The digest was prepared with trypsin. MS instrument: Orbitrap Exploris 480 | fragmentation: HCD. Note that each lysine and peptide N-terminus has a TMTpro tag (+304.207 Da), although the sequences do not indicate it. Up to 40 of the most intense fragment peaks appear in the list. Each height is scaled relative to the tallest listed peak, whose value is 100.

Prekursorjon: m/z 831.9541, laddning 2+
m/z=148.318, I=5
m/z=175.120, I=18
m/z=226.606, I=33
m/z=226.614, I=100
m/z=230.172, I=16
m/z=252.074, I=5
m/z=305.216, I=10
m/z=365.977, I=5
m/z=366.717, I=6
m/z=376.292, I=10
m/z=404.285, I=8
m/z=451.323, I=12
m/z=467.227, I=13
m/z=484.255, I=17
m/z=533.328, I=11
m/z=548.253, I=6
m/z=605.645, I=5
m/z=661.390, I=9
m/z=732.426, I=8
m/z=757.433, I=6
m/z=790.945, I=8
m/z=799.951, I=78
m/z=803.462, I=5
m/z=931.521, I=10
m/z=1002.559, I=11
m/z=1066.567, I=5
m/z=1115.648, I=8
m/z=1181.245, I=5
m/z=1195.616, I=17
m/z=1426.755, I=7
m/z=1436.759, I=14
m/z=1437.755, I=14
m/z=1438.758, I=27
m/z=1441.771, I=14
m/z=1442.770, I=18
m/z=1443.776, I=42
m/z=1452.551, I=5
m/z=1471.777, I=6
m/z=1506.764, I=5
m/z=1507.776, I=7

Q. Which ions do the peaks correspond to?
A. 799.95 (precursor-CH4SO²⁺) | 175.12 (y(1)) | 484.26 (y(4)-CH4SO) | 1195.62 (y(11)-CH4SO) | 1002.56 (b(7)) | 533.33 (b(2)) | 931.52 (b(6)) | 376.29 (a(1)) | 305.22 (intact tag) | 661.39 (b(3)) | 404.29 (b(1)) | 732.43 (b(4)) | 1115.65 (b(8)) | 548.25 (y(4)) | 1066.57 (y(10)-CH4SO) | 803.46 (b(5))

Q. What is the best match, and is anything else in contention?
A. VEQAAQAIPM[Oxidation]ER, probability 99%

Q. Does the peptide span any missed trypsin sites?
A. No, none.

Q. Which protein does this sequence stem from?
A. Amyloid beta precursor like protein 1 (Aplp1, Q03157), residues 107 to 118.

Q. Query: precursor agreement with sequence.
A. We calculate m/z 831.9438, so the error is +12.3 ppm.